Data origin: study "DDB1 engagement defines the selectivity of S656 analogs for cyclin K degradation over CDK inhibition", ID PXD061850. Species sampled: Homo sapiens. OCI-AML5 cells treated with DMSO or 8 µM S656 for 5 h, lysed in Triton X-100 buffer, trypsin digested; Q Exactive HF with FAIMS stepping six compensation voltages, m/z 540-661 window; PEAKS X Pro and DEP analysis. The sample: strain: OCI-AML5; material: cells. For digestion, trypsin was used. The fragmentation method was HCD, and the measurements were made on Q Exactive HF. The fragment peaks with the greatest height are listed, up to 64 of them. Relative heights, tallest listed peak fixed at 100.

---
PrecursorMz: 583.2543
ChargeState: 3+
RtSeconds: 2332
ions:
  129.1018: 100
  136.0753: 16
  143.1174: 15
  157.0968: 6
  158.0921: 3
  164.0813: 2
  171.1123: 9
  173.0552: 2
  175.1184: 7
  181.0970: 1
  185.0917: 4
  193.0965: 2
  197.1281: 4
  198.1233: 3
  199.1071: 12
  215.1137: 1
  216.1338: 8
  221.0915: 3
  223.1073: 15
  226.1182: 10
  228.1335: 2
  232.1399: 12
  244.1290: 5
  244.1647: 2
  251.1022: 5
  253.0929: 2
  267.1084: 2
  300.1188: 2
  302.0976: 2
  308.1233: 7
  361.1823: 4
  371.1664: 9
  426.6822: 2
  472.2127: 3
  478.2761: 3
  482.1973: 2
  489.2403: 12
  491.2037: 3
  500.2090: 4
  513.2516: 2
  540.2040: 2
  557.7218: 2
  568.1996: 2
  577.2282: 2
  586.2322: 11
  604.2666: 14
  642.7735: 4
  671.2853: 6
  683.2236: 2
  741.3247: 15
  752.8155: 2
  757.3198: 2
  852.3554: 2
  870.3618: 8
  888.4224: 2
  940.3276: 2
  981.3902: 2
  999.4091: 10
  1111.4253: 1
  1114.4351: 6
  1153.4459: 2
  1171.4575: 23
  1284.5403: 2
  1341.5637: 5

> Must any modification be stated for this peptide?
Yes: carbamidomethylation on the N-terminus.

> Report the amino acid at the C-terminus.
R = arginine.

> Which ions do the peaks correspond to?
| m/z | ion |
|---|---|
| 175.1184 | y1 +R |
| 232.1399 | y2 +G |
| 361.1823 | y3 +E |
| 181.0970 | y3++ |
| 489.2403 | y4 +Q |
| 604.2666 | y5 +D |
| 741.3247 | y6 +H |
| 371.1664 | y6++ |
| 870.3618 | y7 +E |
| 999.4091 | y8 +E |
| 500.2090 | y8++ |
| 1114.4351 | y9 +D |
| 557.7218 | y9++ |
| 1171.4575 | y10 +G |
| 586.2322 | y10++ |
| 1284.5403 | y11 +I |
| 642.7735 | y11++ |
| 1341.5637 | y12 +G |
| 671.2853 | y12++ |
| 752.8155 | y13++ +Y |
| 157.0968 | b1 +(+57.02)-V |
| 244.1290 | b2 +S |
| 158.0921 | y1-NH3 |
| 215.1137 | y2-NH3 |
| 472.2127 | y4-NH3 |
| 852.3554 | y7-H2O |
| 426.6822 | y7-H2O++ |
| 981.3902 | y8-H2O |
| 491.2037 | y8-H2O++ |
| 1153.4459 | y10-H2O |
| 577.2282 | y10-H2O++ |
| 226.1182 | b2-H2O |
| 129.1018 | a1 |
| 216.1338 | a2 |
| 143.1174 | internal GI-CO |
| 171.1123 | internal GI |
| 173.0552 | internal GD |
| 193.0965 | internal YG-CO |
| 221.0915 | internal YG |
| 223.1073 | internal SY-CO |
| 228.1335 | internal GIG |
| 251.1022 | internal SY |
| 253.0929 | internal HD |
| 267.1084 | internal EH |
| 302.0976 | internal GDE |
| 308.1233 | internal SYG |
| 136.0753 | Y immonium |

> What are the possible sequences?
(+57.02)-VSYGIGDEEHDQEGR - 85%

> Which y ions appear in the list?
y1, y2, y3, y4, y5, y6, y7, y8, y9, y10, y11, y12 and y13.

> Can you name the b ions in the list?
b1 and b2.

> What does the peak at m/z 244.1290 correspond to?
The peak at m/z 244.1290 belongs to b2, i.e. the first 2 residues (VS), charge 1+.

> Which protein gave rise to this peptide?
DNA repair nuclease/redox regulator APEX1 (APEX1, P27695), residues 142 to 156.